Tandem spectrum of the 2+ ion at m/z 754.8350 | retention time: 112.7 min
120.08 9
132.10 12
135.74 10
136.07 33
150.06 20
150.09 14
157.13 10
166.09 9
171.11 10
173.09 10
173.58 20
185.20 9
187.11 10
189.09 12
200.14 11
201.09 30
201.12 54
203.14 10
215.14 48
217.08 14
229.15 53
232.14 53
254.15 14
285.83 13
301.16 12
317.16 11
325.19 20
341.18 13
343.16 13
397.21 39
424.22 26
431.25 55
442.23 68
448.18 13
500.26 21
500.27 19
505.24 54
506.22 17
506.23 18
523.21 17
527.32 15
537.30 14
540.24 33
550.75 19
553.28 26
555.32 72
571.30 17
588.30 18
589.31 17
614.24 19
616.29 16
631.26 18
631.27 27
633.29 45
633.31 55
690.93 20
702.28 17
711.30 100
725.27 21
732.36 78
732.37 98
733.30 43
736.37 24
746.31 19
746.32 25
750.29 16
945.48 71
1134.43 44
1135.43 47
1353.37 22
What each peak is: a2 at 173.09; b2 at 201.09; y2 at 232.14; y5 at 505.24; b6-CH4SO at 614.24; y6 at 633.29; y7 at 732.36; p-NH3 2+ at 746.32; y9 at 945.48
Proposed sequence: AETDM(+15.99)NVVQTGDGR
Conf.: very likely
Modifications: oxidation on M5
Monoisotopic mass: 1507.6573 Da
Precursor error: -1.2 ppm
Intensity explained: 20%
Cleavages seen: 6 of 13
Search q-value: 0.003
Protein match: Ribonuclease PH (rph, A0A857A941)
Location: 190-203
Species: Schaalia odontolytica
Order not shown by the fragments: A1-E2, T3-M5, N6-V7, T10-D12, G13-R14

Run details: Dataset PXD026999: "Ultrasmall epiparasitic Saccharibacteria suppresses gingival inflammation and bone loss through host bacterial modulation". The biological source of the sample is Schaalia odontolytica. Sample details: material: cell wall; medium: brain heart infusion (BHI) broth; time: 24 h growth; extract: mutanolysin-released cell wall proteins. The proteins had been digested by trypsin. Instrument = Orbitrap Fusion.